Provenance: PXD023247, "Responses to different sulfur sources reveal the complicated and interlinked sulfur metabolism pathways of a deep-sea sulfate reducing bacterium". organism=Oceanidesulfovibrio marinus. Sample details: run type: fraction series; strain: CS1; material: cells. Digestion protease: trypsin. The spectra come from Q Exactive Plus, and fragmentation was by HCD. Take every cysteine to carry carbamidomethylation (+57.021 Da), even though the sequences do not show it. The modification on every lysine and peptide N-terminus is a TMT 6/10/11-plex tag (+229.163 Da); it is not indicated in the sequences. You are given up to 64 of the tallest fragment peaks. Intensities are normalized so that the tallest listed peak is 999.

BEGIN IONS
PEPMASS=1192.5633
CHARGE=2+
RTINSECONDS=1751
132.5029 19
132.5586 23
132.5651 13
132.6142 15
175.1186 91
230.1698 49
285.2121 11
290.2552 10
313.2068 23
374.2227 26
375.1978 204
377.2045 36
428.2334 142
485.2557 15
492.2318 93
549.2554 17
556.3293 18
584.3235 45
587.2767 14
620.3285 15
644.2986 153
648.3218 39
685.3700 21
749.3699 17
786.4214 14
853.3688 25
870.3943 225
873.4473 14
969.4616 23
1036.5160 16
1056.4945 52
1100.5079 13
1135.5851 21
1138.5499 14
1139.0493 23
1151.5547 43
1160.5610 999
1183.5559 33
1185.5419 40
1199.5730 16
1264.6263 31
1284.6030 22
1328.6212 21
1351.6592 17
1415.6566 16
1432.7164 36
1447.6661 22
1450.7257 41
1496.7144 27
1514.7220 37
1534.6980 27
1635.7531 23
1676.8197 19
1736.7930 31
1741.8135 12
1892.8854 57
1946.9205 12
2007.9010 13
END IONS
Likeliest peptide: M(ox)DGVTTSYVESVPEGPDAER (99%)
PTMs: oxidation on M1; Calculated mass: 2383.1052 Da; Matched intensity: 90%; Backbone bonds with an ion: 16 of 19; Organism: Oceanidesulfovibrio marinus
Ions assigned: 175.12 y1, 230.17 intact tag, 375.20 y3, 377.20 b1, 428.23 b2-CH4SO, 485.26 b3-CH4SO, 492.23 b2, 549.26 b3, 584.32 b4-CH4SO, 587.28 y5, 620.33 a4, 644.30 y6, 648.32 b4, 685.37 b5-CH4SO, 749.37 b5, 786.42 b6-CH4SO, 853.37 y8-NH3, 870.39 y8, 873.45 b7-CH4SO, 969.46 y9, 1036.52 b8-CH4SO, 1056.49 y10, 1100.51 b8, 1135.59 b9-CH4SO, 1160.56 parent-CH4SO++, 1183.56 parent-H2O++, 1185.54 y11, 1199.57 b9, 1264.63 b10-CH4SO, 1284.60 y12, 1328.62 b10, 1351.66 b11-CH4SO, 1415.66 b11, 1447.67 y13, 1450.73 b12-CH4SO, 1496.71 b12-H2O, 1514.72 b12, 1534.70 y14, 1635.75 y15, 1676.82 b14-CH4SO, 1736.79 y16, 1892.89 y18, 2007.90 y19